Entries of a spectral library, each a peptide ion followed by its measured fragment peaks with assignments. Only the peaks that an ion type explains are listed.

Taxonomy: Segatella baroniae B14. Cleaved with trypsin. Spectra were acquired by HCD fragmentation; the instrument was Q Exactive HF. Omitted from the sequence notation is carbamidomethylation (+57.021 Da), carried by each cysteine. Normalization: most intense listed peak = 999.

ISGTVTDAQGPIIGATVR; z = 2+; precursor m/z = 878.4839
mz: 173.128, int: 66 = a2
mz: 175.119, int: 100 = y1
mz: 201.123, int: 123 = b2
mz: 228.097, int: 88 = int SGT-H2O
mz: 240.133, int: 83 = b3-H2O
mz: 246.108, int: 80 = int SGT
mz: 258.143, int: 38 = b3
mz: 274.187, int: 37 = y2
mz: 331.197, int: 34 = a4
mz: 341.181, int: 187 = b4-H2O
mz: 345.176, int: 139 = int SGTV
mz: 354.177, int: 57 = int AQGP
mz: 359.192, int: 121 = b4
mz: 430.268, int: 71 = a5
mz: 440.251, int: 94 = b5-H2O
mz: 458.260, int: 42 = b5
mz: 503.293, int: 394 = y5
mz: 541.300, int: 39 = b6-H2O
mz: 616.378, int: 178 = y6
mz: 656.323, int: 32 = b7-H2O
mz: 674.334, int: 46 = b7
mz: 727.363, int: 52 = b8-H2O
mz: 826.513, int: 385 = y8
mz: 855.422, int: 37 = b9-H2O
mz: 873.422, int: 34 = b9
mz: 883.535, int: 999 = y9
mz: 994.575, int: 91 = y10-NH3
mz: 1011.595, int: 459 = y10
mz: 1082.632, int: 451 = y11
mz: 1180.634, int: 30 = y12-NH3
mz: 1197.657, int: 435 = y12
mz: 1280.694, int: 32 = y13-H2O
mz: 1281.680, int: 68 = y13-NH3
mz: 1298.706, int: 780 = y13
mz: 1397.770, int: 145 = y14
Estimated probability: 0.99

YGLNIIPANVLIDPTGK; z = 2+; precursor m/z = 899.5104
mz: 136.076, int: 48 = immonium Y
mz: 200.140, int: 72 = int LN-CO
mz: 204.135, int: 30 = y2
mz: 221.092, int: 56 = b2
mz: 228.135, int: 128 = int LN
mz: 283.140, int: 53 = int PAN
mz: 285.156, int: 86 = int GLN
mz: 305.182, int: 17 = y3
mz: 334.176, int: 79 = b3
mz: 341.219, int: 69 = int LNI
mz: 382.209, int: 104 = int PANV
mz: 384.224, int: 31 = y4-H2O
mz: 398.240, int: 99 = int GLNI
mz: 402.236, int: 306 = y4
mz: 420.223, int: 28 = a4
mz: 431.192, int: 76 = b4-NH3
mz: 448.219, int: 216 = b4
mz: 495.294, int: 148 = int PANVL
mz: 499.252, int: 24 = y5-H2O
mz: 517.266, int: 187 = y5
mz: 533.309, int: 167 = a5
mz: 543.294, int: 19 = b5-H2O
mz: 544.277, int: 161 = b5-NH3
mz: 561.304, int: 256 = b5
mz: 608.378, int: 88 = int PANVLI
mz: 630.353, int: 113 = y6
mz: 646.393, int: 45 = a6
mz: 657.363, int: 52 = b6-NH3
mz: 674.388, int: 72 = b6
mz: 743.431, int: 95 = y7
mz: 842.500, int: 27 = y8
mz: 956.544, int: 35 = y9
mz: 1027.584, int: 33 = y10
mz: 1106.618, int: 22 = y11-H2O
mz: 1107.615, int: 27 = y11-NH3
mz: 1124.632, int: 999 = y11
mz: 1237.716, int: 254 = y12
mz: 1350.801, int: 45 = y13
mz: 1464.847, int: 25 = y14
Estimated probability: 0.99

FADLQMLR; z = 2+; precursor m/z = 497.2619
mz: 86.097, int: 44 = immonium L/I
mz: 101.071, int: 14 = immonium Q
mz: 120.081, int: 999 = immonium F
mz: 158.092, int: 11 = y1-NH3
mz: 175.119, int: 87 = y1
mz: 191.117, int: 330 = a2
mz: 201.123, int: 38 = int DL-CO
mz: 219.112, int: 131 = b2
mz: 229.118, int: 13 = int DL
mz: 242.149, int: 14 = int LQ
mz: 271.176, int: 16 = y2-NH3
mz: 288.202, int: 30 = y2
mz: 334.139, int: 120 = b3
mz: 357.176, int: 24 = int DLQ
mz: 402.215, int: 15 = y3-NH3
mz: 419.242, int: 72 = y3
mz: 529.291, int: 11 = y4-H2O
mz: 530.275, int: 19 = y4-NH3
mz: 547.301, int: 112 = y4
mz: 660.385, int: 121 = y5
mz: 758.388, int: 12 = y6-NH3
mz: 775.411, int: 240 = y6
mz: 846.449, int: 101 = y7
Estimated probability: 0.99